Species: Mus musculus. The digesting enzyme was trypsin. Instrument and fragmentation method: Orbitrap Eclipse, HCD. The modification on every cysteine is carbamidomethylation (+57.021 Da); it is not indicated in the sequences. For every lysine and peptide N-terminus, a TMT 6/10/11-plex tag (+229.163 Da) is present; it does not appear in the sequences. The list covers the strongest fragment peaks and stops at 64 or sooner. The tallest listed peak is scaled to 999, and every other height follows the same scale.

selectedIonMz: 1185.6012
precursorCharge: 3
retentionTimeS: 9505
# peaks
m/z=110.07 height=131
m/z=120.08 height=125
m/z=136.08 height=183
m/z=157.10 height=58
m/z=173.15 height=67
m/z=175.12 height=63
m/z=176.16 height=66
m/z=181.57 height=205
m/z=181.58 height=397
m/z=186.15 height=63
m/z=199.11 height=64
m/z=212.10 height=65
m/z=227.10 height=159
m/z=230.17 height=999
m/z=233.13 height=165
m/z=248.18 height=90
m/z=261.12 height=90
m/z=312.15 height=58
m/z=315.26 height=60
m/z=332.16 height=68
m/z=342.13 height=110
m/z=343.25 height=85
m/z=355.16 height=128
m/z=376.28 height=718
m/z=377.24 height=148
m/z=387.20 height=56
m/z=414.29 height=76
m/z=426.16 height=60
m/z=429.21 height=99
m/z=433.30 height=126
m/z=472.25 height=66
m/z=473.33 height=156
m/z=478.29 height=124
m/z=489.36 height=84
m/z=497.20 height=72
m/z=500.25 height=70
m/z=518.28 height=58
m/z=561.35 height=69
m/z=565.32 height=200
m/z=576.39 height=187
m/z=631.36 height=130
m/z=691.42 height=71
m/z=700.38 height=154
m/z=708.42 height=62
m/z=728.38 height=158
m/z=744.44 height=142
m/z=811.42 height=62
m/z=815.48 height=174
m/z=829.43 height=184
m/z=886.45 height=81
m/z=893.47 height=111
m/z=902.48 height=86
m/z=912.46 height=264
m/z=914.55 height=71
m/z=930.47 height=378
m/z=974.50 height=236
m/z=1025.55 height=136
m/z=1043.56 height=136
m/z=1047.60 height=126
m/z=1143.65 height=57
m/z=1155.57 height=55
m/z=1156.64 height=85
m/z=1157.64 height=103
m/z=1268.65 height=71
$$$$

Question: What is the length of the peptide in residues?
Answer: Residues: 28.

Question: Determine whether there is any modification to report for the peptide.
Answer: No, none.

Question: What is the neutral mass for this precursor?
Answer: Multiplying (m/z − 1.00728) by 3 gives a neutral mass of 3553.782 Da.

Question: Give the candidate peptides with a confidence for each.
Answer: FTSYTTILPEDGGPYTNSILFDSDDSIK (99%)

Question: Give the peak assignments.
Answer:
  376.28 y1
  489.36 y2
  576.39 y3
  691.42 y4
  893.47 y6
  1155.57 y8
  1268.65 y9
  377.24 b1
  478.29 b2
  565.32 b3
  728.38 b4
  829.43 b5
  930.47 b6
  1043.56 b7
  1156.64 b8
  811.42 b5-H2O
  912.46 b6-H2O
  1025.55 b7-H2O
  700.38 a4
  902.48 a6
  212.10 internal GGP
  342.13 internal PED
  120.08 Imm-F
  136.08 Imm-Y
  230.17 cleaved tag
  1157.64 b8 isotope

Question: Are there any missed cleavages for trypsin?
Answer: Count: 0.

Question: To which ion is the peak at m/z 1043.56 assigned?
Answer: The ion b7 accounts for m/z 1043.56: the first 7 residues (FTSYTTI), charge 1+.

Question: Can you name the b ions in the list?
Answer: b1, b2, b3, b4, b5, b6, b7 and b8.

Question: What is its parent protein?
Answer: Transmembrane protein 132B (Tmem132b, F7BAB2), residues 1026 to 1053.